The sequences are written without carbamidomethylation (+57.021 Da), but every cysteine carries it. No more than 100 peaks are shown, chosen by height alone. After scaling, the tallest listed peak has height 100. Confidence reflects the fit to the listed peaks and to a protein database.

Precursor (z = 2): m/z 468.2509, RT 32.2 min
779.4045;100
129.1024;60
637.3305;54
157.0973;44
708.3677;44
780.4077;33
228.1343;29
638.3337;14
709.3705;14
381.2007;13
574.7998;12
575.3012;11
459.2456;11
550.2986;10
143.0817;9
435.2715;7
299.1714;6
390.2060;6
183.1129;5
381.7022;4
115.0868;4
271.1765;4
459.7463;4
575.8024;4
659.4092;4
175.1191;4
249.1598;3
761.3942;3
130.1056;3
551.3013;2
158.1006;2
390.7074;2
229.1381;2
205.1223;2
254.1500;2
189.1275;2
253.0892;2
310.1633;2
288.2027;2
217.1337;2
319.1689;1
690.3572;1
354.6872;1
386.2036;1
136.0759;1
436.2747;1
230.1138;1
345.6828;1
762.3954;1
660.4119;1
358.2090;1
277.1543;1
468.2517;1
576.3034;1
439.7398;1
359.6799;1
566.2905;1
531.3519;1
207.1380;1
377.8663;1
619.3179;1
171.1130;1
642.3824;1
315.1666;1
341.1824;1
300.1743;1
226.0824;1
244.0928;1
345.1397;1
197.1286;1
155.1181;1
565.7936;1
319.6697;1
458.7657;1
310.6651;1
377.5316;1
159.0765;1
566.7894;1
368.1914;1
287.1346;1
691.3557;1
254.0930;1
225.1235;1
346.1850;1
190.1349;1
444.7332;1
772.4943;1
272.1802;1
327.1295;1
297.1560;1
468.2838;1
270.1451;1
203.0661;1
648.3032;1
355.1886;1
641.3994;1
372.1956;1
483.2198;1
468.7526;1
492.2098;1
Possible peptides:
1. GVAASDFIR | very strong
Elemental formula: C41H66N12O13
Calculated monoisotopic mass: 934.4872 Da
Precursor mass error: +0.0 ppm
Explained intensity: 88%
Observed mass: 934.487 Da
Order taken from the database: none
Interpreted peaks: y7 779.4045 | a2 129.1024 | y5 637.3305 | b2 157.0973 | y6 708.3677 | y7 isotope 780.4077 | b3 228.1343 | y5 isotope 638.3337 | y6 isotope 709.3705 | y7-H2O^2 381.2007 | prec-H2O^2 459.2456 | y4 550.2986 | int. AA 143.0817 | y3 435.2715 | b4 299.1714 | y7^2 390.2060 | y7-H2O^2 isotope 381.7022 | int. AA-CO 115.0868 | y2-NH3 271.1765 | prec-H2O^2 isotope 459.7463 | y1 175.1191 | a2 isotope 130.1056 | y4 isotope 551.3013 | b2 isotope 158.1006 | y7^2 isotope 390.7074 | b3 isotope 229.1381 | y5-H2O^2 310.1633 | y2 288.2027 | y5^2 319.1689 | y6-H2O 690.3572 | y6^2 354.6872 | b5 386.2036 | y3 isotope 436.2747 | int. AAS 230.1138 | y6-H2O^2 345.6828 | a5 358.2090 | prec^2 468.2517 | y8^2 439.7398 | y5-H2O 619.3179 | int. VA 171.1130 | b4 isotope 300.1743 | int. AASD 345.1397 | y5^2 isotope 319.6697 | y5-H2O^2 isotope 310.6651 | int. AS 159.0765 | b5-H2O 368.1914 | y6-H2O isotope 691.3557 | y6-H2O^2 isotope 346.1850 | y2-NH3 isotope 272.1802 | int. SD 203.0661 | b7 648.3032 | y6^2 isotope 355.1886 | b6-H2O 483.2198 | prec^2 isotope 468.7526

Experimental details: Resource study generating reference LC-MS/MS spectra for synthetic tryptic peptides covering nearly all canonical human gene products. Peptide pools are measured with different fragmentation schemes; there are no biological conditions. Experimental condition: run type: standard. Note that fragmentation was by HCD. Sample: chemically synthesised peptides.